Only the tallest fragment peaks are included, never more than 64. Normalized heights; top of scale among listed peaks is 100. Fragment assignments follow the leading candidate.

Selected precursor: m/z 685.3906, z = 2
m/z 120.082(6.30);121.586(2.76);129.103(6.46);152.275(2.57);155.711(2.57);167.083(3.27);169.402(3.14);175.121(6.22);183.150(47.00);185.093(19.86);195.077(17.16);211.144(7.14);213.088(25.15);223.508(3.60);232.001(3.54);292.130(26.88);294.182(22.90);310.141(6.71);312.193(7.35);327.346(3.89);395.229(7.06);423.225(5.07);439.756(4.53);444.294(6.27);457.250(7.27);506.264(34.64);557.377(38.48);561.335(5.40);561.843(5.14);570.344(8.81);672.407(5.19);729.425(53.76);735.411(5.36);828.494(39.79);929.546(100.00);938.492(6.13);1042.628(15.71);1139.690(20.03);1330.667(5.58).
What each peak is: 175.12 y1 | 444.29 y4 | 557.38 y5 | 672.41 y6 | 729.43 y7 | 828.49 y8 | 929.55 y9 | 1042.63 y10 | 1139.69 y11 | 570.34 y11^2+ | 561.34 y11-H2O^2+ | 213.09 b2-H2O | 310.14 b3-H2O | 423.23 b4-H2O | 167.08 int(SP-H2O) | 183.15 int(PI-CO) | 185.09 int(SP) | 211.14 int(PI) | 294.18 int(PIT-H2O) | 312.19 int(PIT)
Possible peptides:
- [Acetyl]-TSPITVGDLGIVR - secure
Mods: acetylation on the N-terminus | Explained intensity: 74% | Backbone bonds with an ion: 9 of 12 | Source protein: Probable splicing factor YJU2B (YJU2B, P13994) | Species: Homo sapiens | Precursor neutral mass: 1368.767 Da

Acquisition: Derived from Homo sapiens. Fragmentation used: HCD.